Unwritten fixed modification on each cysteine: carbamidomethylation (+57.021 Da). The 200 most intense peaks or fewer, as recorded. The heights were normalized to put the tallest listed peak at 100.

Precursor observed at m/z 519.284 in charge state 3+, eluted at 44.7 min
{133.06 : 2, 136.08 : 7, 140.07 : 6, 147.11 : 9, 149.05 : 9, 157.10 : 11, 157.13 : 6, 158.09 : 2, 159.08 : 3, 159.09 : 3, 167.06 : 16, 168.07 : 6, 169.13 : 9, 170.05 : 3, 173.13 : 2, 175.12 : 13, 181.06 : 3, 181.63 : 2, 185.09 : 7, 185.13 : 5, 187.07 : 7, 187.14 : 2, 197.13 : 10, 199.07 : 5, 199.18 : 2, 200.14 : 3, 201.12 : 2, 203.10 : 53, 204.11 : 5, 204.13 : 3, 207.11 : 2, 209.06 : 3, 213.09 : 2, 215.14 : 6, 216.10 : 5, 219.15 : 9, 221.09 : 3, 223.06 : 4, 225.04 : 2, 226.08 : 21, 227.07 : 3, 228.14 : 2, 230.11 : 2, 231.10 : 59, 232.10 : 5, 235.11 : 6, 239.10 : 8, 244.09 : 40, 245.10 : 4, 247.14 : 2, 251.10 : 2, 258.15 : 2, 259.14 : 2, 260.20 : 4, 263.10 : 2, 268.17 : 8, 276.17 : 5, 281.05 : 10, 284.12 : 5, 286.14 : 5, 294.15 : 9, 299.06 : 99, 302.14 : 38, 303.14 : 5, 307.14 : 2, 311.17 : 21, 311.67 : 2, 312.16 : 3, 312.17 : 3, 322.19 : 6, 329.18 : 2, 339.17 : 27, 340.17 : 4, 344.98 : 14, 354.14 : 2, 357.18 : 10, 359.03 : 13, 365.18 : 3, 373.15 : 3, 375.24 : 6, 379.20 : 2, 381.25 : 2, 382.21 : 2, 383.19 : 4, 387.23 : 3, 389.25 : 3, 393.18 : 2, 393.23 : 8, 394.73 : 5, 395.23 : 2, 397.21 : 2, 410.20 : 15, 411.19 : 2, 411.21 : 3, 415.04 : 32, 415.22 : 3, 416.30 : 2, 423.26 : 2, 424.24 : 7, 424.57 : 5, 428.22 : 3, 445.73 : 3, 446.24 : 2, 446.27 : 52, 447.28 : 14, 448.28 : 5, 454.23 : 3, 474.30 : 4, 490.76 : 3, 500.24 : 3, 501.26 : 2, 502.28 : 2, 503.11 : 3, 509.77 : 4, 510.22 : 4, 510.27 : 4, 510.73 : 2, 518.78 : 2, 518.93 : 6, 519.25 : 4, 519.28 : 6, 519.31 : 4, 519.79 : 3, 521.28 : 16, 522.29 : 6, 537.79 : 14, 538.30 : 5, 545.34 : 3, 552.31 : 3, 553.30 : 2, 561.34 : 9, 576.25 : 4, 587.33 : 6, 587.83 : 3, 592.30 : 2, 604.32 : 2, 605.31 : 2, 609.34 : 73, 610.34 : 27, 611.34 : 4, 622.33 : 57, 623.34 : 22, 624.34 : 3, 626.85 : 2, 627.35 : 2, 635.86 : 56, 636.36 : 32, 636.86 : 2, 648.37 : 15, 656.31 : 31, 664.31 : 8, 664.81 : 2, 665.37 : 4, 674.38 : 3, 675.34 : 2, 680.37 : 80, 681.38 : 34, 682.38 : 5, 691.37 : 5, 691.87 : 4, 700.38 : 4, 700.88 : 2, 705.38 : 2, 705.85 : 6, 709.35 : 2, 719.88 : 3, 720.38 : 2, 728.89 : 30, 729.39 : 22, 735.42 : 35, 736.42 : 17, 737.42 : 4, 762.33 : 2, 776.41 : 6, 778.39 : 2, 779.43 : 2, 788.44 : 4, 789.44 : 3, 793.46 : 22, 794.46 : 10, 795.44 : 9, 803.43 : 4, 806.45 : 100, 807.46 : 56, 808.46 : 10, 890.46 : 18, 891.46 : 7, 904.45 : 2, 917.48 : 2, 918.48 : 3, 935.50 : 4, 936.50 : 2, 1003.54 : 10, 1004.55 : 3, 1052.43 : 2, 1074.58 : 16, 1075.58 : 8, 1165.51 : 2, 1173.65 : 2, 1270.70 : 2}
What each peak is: [(147.11, "y1+"), (260.20, "y2+"), (416.30, "y3+"), (545.34, "y4+"), (674.38, "y5+"), (803.43, "y6+"), (890.46, "y7+"), (445.73, "y7++"), (1003.54, "y8+"), (502.28, "y8++"), (1074.58, "y9+"), (537.79, "y9++"), (1173.65, "y10+"), (587.33, "y10++"), (1270.70, "y11+"), (635.86, "y11++"), (424.24, "y11+++"), (700.38, "y12++"), (728.89, "y13++"), (157.10, "b2+"), (286.14, "b3+"), (383.19, "b4+"), (200.14, "y3-NH3++"), (329.18, "y5-NH3++"), (626.85, "y11-H2O++"), (691.37, "y12-H2O++"), (719.88, "y13-H2O++"), (365.18, "b4-H2O+"), (648.37, "b7-H2O+"), (258.15, "a3+"), (519.28, "prec+++"), (424.57, "y11+++ isotope"), (446.24, "y7++ isotope"), (538.30, "y9++ isotope"), (587.83, "y10++ isotope"), (627.35, "y11-H2O++ isotope"), (636.36, "y11++ isotope"), (636.86, "y11++ 2nd isotope"), (691.87, "y12-H2O++ isotope"), (700.88, "y12++ isotope"), (720.38, "y13-H2O++ isotope"), (729.39, "y13++ isotope"), (891.46, "y7+ isotope"), (1004.55, "y8+ isotope"), (1075.58, "y9+ isotope")]
Suggested sequence: VGEPVALSEEERLK
Posterior probability: 0.99
Alternatives: none found
PTMs: none | Theoretical neutral mass: 1554.8253 Da | Bonds covered: 13 of 13 | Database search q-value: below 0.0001 | Neutral mass: 1554.830 Da | Stretches of unproven order: none
Likely interfering peptide: TEALTQAFR (2+, m/z 518.78): y1+ 175.12, b2+ 231.10, b3+ 302.14, y2+ 322.19, y3+ 393.23, b4+ 415.22, y4+ 521.28, y5+ 622.33, y6+ 735.42, y7+ 806.45, y8+ 935.50

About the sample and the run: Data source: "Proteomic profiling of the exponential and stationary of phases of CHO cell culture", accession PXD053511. Origin (species): Cricetulus griseus. Sample conditions: strain: CHO-K1GS (non-antibody producing); material: cell pellet; medium: CD FortiCHO with 4 mM L-glutamine; treatment: cycloheximide before harvest; dose: 100 µg/ml for 5 min; time: 96 h (exponential phase). Protease used: trypsin. Data were collected with HCD fragmentation on Orbitrap Eclipse.